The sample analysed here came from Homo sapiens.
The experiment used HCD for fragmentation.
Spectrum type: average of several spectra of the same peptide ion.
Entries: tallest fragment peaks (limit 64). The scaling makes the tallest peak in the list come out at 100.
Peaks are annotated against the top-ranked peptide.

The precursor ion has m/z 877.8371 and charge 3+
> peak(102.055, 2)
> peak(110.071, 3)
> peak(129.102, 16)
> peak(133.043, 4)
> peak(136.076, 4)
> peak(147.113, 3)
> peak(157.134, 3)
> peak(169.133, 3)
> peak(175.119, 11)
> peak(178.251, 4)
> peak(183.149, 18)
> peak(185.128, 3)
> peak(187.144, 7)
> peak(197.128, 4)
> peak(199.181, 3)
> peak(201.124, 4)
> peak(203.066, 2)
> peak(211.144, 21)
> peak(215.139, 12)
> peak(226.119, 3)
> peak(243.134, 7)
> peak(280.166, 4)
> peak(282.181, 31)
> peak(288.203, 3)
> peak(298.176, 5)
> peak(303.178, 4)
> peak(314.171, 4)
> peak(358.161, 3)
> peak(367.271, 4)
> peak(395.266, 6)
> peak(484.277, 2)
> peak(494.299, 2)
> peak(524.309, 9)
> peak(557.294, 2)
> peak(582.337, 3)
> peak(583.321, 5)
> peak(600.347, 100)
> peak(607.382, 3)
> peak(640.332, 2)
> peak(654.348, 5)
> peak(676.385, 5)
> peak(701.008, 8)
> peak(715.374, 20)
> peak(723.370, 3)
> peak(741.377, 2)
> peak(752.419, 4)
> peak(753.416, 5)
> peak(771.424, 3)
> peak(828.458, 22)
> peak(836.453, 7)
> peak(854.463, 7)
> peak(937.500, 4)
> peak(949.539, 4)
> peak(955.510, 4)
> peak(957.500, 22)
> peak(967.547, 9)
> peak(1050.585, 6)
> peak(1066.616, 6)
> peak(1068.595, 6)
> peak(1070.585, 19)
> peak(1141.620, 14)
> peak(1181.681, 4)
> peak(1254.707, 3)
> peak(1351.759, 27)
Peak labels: y5 at 600.347, internal PLA at 282.181, y12 at 1351.759, y8 at 957.500, y7 at 828.458, internal PL at 211.144, y6 at 715.374, y9 at 1070.585, internal PL-CO at 183.149, y10 at 1141.620, b2 at 215.139, y1 at 175.119, internal PLALE at 524.309, internal LE at 243.134, a2 at 187.144, b10 at 1068.595, internal PLAL at 395.266, b10-H2O at 1050.585, internal TPV at 298.176, y12²⁺ at 676.385, internal PVTINE at 654.348, y5-NH3 at 583.321, b11 at 1181.681, b2-H2O at 197.128, y2 at 303.178, internal TPV-H2O at 280.166, internal VT at 201.124, b9-H2O at 937.500, b9 at 955.510, internal ALE at 314.171, internal LA at 185.128, y11 at 1254.707, y5-H2O at 582.337, internal LA-CO at 157.134, internal EID at 358.161, b6-H2O at 607.382, b5-H2O at 494.299, imm E at 102.055
Peptide: ITPVTINESLLVPLALEIDPTVQR (99%)
PTMs: none | Chemical formula: C119H203N29O37 | Monoisotopic mass: 2630.4895 Da | Protein's organism: Homo sapiens